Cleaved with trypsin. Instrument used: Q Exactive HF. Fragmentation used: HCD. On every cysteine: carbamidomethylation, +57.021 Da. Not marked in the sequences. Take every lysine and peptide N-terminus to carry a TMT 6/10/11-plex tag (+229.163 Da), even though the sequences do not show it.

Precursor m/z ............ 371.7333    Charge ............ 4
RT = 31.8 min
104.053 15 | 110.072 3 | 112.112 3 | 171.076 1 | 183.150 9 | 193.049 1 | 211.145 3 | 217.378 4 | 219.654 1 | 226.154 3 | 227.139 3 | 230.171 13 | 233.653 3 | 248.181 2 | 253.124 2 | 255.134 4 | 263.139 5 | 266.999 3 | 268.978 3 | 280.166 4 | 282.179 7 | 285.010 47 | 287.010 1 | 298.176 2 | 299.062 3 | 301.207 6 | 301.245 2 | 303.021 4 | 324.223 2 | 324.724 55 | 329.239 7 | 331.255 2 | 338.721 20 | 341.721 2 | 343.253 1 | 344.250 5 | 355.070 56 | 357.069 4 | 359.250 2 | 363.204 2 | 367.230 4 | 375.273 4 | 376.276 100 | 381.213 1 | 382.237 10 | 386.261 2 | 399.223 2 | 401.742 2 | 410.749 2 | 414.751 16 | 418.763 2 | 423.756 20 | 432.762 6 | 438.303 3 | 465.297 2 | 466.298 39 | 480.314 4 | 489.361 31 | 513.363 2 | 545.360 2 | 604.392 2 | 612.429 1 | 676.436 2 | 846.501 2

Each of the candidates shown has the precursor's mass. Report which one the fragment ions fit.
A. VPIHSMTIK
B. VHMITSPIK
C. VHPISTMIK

Candidate C, VHPISTMIK. For the b and y ions, the match counts are 6 for A, 5 for B and 10 for C.

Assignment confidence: confident, 99%
What each peak is: y_1 +K 376.28, y_2 +I 489.36, b_1 +V 329.24, b_2 +H 466.30, b_2++ 233.65, b_3++ +P 282.18, b_4 +I 676.44, b_4++ 338.72, b_5++ +S 382.24, b_6++ +T 432.76, y_1-NH3 359.25, b_6-H2O 846.50, b_6-H2O++ 423.76, a_1 301.25, a_2 438.30, parent-H2O++++ 367.23, internal PI-CO 183.15, internal PI 211.15, internal PIS-H2O 280.17, internal PIS 298.18, internal PIST 399.22, immonium M 104.05, immonium H 110.07, cleaved tag 230.17